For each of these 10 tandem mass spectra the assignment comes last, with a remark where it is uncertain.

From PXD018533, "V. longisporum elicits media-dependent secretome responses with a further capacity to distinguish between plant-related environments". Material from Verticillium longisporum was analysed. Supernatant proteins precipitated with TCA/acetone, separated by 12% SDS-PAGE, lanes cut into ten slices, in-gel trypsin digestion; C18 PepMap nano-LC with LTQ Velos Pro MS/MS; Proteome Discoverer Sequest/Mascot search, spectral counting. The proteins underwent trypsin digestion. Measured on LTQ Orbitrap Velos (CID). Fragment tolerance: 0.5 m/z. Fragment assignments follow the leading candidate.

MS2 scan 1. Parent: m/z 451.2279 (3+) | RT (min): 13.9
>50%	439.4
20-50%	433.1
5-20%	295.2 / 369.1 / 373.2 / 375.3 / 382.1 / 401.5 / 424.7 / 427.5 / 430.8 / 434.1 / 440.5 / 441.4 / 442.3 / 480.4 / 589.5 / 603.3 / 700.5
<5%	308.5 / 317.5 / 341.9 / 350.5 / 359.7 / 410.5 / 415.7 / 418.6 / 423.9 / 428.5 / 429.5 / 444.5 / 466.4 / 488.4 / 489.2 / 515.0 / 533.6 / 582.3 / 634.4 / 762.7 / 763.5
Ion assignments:
375.3	y3
488.4	y4
589.5	y5
410.5	y7^2+
634.4	b6
763.5	b7
433.1	b8^2+
700.5	y6-18
373.2	b7-18^2+
480.4	b9-18^2+
603.3	b11^2+ or y11-18^2+
Best match: KTDTSTETLNNK
Confidence in the match: confident
Could also be: none in contention

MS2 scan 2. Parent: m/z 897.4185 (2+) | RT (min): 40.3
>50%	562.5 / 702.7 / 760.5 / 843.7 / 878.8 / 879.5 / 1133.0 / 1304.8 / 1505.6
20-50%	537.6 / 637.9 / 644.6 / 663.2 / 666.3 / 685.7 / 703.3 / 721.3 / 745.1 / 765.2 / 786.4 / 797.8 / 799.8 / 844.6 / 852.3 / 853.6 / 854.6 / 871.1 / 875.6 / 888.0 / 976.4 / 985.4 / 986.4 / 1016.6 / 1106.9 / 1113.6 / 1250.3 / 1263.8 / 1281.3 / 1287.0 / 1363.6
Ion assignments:
760.5	y7
875.6	y8
976.4	y9
1304.8	y13
702.7	y14^2+
1505.6	b16
Best match: DFGAVGDGVTDDTAAINR
Confidence in the match: probable
Could also be: none in contention

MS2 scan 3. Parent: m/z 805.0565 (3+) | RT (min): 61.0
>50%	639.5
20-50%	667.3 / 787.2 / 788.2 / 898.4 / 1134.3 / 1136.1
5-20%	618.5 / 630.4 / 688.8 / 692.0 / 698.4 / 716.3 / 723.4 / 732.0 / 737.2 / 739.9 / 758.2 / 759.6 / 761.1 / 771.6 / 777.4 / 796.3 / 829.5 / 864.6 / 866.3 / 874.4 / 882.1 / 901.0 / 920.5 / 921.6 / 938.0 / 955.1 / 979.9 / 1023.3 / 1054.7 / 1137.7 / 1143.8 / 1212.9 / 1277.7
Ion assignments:
618.5	y6
866.3	y8
1277.7	y13
639.5	y13^2+
874.4	y18^2+
667.3	b6
1023.3	b10
898.4	b18^2+
1134.3	b23^2+
Best match: SDYGPFLDAGIPSGGLFTGADEVK
Confidence in the match: probable
Could also be: none in contention

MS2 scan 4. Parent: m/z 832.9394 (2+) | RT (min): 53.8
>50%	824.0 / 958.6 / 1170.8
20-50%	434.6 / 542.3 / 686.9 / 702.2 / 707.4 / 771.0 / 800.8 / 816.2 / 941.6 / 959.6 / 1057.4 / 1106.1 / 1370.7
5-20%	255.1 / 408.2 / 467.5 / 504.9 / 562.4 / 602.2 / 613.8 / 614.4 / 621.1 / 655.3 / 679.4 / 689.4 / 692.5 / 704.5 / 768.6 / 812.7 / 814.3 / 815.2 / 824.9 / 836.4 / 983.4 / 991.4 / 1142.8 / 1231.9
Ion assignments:
958.6	y8
1057.4	y9
1170.8	y10
1370.7	y12
707.4	b6
1231.9	b11
689.4	b6-18
679.4	a6
824.0	p-18^2+
959.6	y8 isotope
Best match: FM[Oxidation]SILVQPLDATWK
Confidence in the match: probable
Could also be: none in contention

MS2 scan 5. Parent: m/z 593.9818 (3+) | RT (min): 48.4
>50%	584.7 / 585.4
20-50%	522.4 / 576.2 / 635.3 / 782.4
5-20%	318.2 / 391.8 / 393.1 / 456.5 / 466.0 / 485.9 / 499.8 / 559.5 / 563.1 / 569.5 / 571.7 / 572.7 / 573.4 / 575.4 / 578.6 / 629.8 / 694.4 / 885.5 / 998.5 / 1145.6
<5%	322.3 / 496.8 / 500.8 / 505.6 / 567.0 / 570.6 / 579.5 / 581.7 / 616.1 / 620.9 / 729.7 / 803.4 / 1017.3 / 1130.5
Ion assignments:
322.3	y2
393.1	y3
522.4	y4
635.3	y5
318.2	y5^2+
782.4	y6
391.8	y6^2+
563.1	y9^2+
456.5	b4
569.5	b5
885.5	b8
998.5	b9
499.8	b9^2+
1145.6	b10
573.4	b10^2+
629.8	b11^2+
694.4	b12^2+
803.4	b14^2+
496.8	y8-18^2+
620.9	b11-18^2+
Best match: KLDVISNDLFIEAM[Oxidation]R
Confidence in the match: confident
Could also be: none in contention

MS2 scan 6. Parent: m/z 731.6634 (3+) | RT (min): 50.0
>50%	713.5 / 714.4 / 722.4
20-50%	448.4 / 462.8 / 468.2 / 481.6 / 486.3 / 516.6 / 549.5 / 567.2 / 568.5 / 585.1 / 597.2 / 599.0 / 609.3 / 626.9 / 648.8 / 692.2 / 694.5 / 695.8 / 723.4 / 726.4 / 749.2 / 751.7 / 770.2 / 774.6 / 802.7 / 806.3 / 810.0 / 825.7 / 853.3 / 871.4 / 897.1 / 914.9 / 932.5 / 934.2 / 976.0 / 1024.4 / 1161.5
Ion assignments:
932.5	y8
1161.5	y11
694.5	y13^2+
751.7	y14^2+
692.2	b6
806.3	b7
914.9	b17^2+
695.8	b13-18^2+
Best match: QFSSEINPEGGDFDYAAAFK
Confidence in the match: possible
Could also be: none in contention

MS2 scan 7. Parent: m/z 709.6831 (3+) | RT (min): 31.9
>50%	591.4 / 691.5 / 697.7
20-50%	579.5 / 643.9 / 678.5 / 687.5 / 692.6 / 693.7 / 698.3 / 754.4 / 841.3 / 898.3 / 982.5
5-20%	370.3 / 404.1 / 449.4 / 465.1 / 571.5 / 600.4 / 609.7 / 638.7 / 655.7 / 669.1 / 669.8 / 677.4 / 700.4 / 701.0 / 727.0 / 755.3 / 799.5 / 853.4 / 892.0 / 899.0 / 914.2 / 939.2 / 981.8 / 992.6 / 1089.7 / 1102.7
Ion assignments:
754.4	y6
841.3	y7
600.4	b12^2+
643.9	b13^2+
687.5	b14^2+
591.4	b12-18^2+
727.0	b15-18^2+ or y14-18^2+
755.3	y6 isotope
Best match: SQNQAQVGTLTASSPPYSYK
Confidence in the match: probable
Could also be: none in contention

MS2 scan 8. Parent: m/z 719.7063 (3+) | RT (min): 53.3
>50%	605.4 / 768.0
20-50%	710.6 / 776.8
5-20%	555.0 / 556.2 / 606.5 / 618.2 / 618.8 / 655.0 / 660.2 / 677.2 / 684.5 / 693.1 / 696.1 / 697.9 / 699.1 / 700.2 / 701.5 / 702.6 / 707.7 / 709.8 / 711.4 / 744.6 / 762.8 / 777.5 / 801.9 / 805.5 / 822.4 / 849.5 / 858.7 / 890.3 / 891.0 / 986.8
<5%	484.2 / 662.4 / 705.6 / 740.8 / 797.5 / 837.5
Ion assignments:
605.4	y5
805.5	y7
744.6	y13^2+
801.9	y14^2+
858.7	y15^2+
677.2	b13^2+
776.8	b15^2+
768.0	b15-18^2+
606.5	y5 isotope
Best match: AIDAALDAKPAWESLPFADR
Confidence in the match: probable
Could also be: none in contention

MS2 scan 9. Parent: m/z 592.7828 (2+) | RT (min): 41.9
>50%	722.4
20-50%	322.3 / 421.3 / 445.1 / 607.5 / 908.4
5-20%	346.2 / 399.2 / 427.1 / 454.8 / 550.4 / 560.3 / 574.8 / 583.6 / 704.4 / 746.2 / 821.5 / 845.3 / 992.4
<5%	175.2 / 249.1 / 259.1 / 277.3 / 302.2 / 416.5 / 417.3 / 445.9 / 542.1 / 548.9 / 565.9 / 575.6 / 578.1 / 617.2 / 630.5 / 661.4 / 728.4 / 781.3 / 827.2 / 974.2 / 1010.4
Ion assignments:
175.2	y1
322.3	y2
421.3	y3
550.4	y4
607.5	y5
722.4	y6
821.5	y7
908.4	y8
454.8	y8^2+
277.3	b2
704.4	y6-18
259.1	b2-18
346.2	b3-18
445.1	b4-18
560.3	b5-18
617.2	b6-18
746.2	b7-18
845.3	b8-18
992.4	b9-18
249.1	a2
583.6	p-18^2+
Best match: EFSVDGEVFR
Confidence in the match: confident
Could also be: none in contention

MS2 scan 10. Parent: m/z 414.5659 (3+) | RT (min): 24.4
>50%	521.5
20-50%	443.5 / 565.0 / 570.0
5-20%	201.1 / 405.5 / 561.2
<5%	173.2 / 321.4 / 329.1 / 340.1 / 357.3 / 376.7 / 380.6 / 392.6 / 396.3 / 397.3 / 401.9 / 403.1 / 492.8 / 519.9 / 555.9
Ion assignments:
443.5	y8^2+
492.8	y9^2+
521.5	y10^2+
565.0	y11^2+
201.1	b2
357.3	b4
555.9	y11-18^2+
396.3	b5-18
173.2	a2
Best match: LSGVGPADELKR
Confidence in the match: probable
Could also be: none in contention